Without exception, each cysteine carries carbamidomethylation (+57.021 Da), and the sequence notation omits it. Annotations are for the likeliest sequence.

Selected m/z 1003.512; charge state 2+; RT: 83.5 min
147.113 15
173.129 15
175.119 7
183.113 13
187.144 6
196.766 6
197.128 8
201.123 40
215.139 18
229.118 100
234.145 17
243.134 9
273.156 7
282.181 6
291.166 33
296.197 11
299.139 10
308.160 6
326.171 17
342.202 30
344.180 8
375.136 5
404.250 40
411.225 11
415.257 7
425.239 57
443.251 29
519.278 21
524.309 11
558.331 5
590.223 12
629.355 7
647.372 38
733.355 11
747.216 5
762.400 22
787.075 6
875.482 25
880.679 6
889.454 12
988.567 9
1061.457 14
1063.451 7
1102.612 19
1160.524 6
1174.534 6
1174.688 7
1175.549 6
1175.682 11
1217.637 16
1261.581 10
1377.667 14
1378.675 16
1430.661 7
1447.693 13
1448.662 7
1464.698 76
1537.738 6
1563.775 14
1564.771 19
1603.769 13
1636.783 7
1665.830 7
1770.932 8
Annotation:
ion	m/z
y1	147.113
y2	234.145
y3	291.166
y4	404.250
y5	519.278
y6	647.372
y7	762.400
y8	875.482
y9	988.567
y10	1102.612
y11	1217.637
y12	1377.667
y13	1464.698
y14	1563.775
y16^2	889.454
b2	229.118
b3	342.202
b4	443.251
b6	629.355
y3-18	273.156
b4-18	425.239
b5-18	524.309
a2	201.123
a4	415.257
int LT-28	187.144
int LT-18	197.128
int LT	215.139
int EL	243.134
int ELT-18	326.171
int ELT	344.180
y12 M+1	1378.675
y14 M+1	1564.771
Best candidate: VELTVSCDNLLDKDIGSK
Estimated confidence: 99%
Modified residues: only the fixed ones | Formula: C84H144N22O32S | Calculated monoisotopic mass: 2005.0038 Da | Matched intensity: 74% | Bonds covered: 16 of 17 | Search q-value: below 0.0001 | Precursor neutral mass: 2005.009 Da | Residues whose order the peaks leave open: V1-E2

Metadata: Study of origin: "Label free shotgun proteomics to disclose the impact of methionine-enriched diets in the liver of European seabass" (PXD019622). The origin of the sample is Dicentrarchus labrax. Sample conditions: material: liver; time: 85 days of feeding. For digestion, trypsin was used. The experiment used Q Exactive as its mass spectrometer.